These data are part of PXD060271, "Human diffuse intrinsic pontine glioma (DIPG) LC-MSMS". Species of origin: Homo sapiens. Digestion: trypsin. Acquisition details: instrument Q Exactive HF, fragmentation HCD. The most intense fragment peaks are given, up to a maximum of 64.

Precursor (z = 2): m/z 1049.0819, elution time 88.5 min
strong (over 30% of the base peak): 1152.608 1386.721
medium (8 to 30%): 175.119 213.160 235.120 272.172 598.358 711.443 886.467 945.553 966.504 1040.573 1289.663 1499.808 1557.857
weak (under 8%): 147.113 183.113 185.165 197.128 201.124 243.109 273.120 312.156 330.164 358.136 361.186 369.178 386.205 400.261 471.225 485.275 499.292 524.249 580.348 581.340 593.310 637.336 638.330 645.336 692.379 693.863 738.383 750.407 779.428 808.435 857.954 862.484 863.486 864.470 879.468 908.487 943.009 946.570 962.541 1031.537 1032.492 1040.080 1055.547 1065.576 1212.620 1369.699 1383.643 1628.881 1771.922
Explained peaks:
175.119 y1
361.186 y3
524.249 y4
637.336 y5
738.383 y6
908.487 y8
1055.547 y9
1152.608 y10
1289.663 y11
645.336 y11++
1386.721 y12
693.863 y12++
1499.808 y13
750.407 y13++
857.954 y15++
1771.922 y16
886.467 y16++
943.009 y17++
213.160 b2
598.358 b6
711.443 b7
945.553 b9
1369.699 y12-NH3
580.348 b6-H2O
581.340 b6-NH3
185.165 a2
1040.080 parent-H2O++
1040.573 parent-NH3++
235.120 int PH
273.120 int GSQ
386.205 int IGSQ
Top hit: VLIGSQLPHPFGLTLYGER [confident, 99%]
Precursor error: +3.5 ppm
Share of listed intensity explained: 69%
Backbone bonds with an ion: 14 of 18
Protein: Low-density lipoprotein receptor-related protein 4 (LRP4, O75096)
Location: 939-957
Taxon: Homo sapiens
Measured neutral mass: 2096.149 Da
Stretches of unproven order: V1-L2, S5-Q6, G12-L13, G17-E18